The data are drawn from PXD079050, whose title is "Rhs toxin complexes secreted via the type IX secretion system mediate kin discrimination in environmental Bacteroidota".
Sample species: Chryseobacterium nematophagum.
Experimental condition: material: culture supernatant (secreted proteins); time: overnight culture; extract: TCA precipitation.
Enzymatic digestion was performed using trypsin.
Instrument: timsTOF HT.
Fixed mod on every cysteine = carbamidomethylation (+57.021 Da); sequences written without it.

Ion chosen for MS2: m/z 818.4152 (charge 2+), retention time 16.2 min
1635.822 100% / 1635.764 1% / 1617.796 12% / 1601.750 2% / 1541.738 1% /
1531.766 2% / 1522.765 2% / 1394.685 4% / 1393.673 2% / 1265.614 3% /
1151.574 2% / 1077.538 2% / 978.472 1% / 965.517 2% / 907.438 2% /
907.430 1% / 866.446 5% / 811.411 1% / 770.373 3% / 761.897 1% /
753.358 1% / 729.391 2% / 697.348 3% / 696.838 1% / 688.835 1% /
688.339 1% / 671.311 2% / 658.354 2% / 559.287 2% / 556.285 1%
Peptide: NKQNADVHAVSNNPK - 99%
Molecular formula: C67H110N24O24 | Share of listed intensity explained: 86% | Backbone bonds with an ion: 10 of 14 | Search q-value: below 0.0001 | Observed mass: 1634.816 Da | Order taken from the database: N1-K2, S11-N13, P14-K15
Annotated peaks:
  559.287 y5
  658.354 y6 +V
  729.391 y7 +A
  866.446 y8 +H
  965.517 y9 +V
  1151.574 y11 +AD
  1265.614 y12 +N
  1393.673 y13 +Q
  697.348 y13 2+
  556.285 b5
  671.311 b6 +D
  770.373 b7 +V
  907.438 b8 +H
  978.472 b9 +A
  1077.538 b10 +V
  696.838 b13 2+ +SNN
  688.339 y13-H2O 2+
  688.835 y13-NH3 2+
  753.358 b7-NH3
  1635.822 precursor
  1394.685 y13 iso1